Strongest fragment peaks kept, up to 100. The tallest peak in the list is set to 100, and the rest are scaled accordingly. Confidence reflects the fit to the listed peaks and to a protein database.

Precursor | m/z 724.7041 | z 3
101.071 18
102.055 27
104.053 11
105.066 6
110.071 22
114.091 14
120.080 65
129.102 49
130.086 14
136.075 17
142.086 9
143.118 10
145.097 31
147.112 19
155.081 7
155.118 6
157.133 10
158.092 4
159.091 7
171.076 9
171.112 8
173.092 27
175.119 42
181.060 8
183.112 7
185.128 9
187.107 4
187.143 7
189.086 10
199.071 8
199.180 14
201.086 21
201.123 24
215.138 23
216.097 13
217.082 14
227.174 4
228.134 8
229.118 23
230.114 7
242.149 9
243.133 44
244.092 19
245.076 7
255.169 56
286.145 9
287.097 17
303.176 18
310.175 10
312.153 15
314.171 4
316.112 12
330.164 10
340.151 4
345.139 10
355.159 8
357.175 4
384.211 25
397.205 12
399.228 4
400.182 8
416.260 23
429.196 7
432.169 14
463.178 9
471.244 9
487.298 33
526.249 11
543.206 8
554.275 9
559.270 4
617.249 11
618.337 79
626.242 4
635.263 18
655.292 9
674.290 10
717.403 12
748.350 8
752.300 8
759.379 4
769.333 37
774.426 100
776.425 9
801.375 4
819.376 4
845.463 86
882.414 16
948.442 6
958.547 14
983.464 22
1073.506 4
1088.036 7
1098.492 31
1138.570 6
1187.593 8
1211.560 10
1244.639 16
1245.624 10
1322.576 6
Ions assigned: y(1) 175.12, y(2) 303.18, y(3) 416.26, y(4) 487.30, y(5) 618.34, y(6) 717.40, y(7) 774.43, y(8) 845.46, y(9) 958.55, y(12) 1244.64, b(1) 142.09, b(2) 255.17, b(3) 384.21, b(4) 471.24, y(1)-NH3 158.09, b(5)-H2O 554.28, a(1) 114.09, a(2) 227.17, int. AGV 228.13, int. LAG 242.15, int. GND 287.10, int. IES-H2O 312.15, int. IES 330.16, int. TQD 345.14, int. QDL 357.18, int. DLGN 400.18, int. STQD 432.17, Imm-Q 101.07, Imm-E 102.06, Imm-M 104.05
Candidate: [Acetyl]-VIESTQDLGNDLAGVMALQR
Est. probability: 0.99
Other candidates: none close
Modified residues: acetylation on the N-terminus
Molecular formula: C91H154N26O33S
Mass error: +0.6 ppm
Backbone bonds with an ion: 14 of 19
Protein's organism: Homo sapiens
Measured neutral mass: 2171.090 Da

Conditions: The sample comes from Homo sapiens. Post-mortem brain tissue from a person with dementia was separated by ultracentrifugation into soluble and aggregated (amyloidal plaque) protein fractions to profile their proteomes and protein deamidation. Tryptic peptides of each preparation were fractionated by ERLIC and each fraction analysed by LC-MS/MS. Experimental condition: run type: fraction series; material: post-mortem brain tissue; clinical group: dementia; fraction: ERLIC fraction 12. Cleavage enzyme: trypsin. Method used for fragmentation: HCD.